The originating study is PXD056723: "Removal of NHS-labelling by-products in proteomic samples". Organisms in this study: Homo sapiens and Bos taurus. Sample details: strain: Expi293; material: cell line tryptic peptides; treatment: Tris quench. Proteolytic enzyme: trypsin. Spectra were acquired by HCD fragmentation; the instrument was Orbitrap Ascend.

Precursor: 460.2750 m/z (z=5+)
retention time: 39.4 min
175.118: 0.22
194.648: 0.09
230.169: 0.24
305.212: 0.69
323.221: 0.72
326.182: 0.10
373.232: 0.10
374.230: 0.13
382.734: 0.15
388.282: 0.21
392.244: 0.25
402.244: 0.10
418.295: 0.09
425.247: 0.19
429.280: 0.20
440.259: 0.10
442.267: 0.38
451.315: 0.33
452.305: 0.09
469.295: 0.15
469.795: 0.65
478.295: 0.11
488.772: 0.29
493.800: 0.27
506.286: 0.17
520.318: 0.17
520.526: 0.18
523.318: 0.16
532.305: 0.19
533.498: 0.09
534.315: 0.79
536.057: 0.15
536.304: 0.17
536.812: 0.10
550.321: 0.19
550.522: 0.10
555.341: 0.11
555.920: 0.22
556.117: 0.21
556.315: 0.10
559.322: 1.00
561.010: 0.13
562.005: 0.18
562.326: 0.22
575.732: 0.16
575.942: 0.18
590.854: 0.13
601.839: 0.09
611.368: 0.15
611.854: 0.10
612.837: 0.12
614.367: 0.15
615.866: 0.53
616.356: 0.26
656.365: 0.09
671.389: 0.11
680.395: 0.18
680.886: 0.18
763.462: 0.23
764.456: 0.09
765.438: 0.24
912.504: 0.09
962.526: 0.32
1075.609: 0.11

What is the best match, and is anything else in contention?
(tmtpro)-SNK(tmtpro)EIMEHIRK(tmtpro)
Posterior probability: 99%

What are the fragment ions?
451.32 y1
429.28 y4++
493.80 y5++
559.32 y6++
615.87 y7++
680.40 y8++
392.24 b1
506.29 b2
469.80 b3++
534.32 b4++
590.85 b5++
656.37 b6++
616.36 b10+++
550.32 y6-H2O++
671.39 y8-H2O++
478.30 a2
305.21 whole tag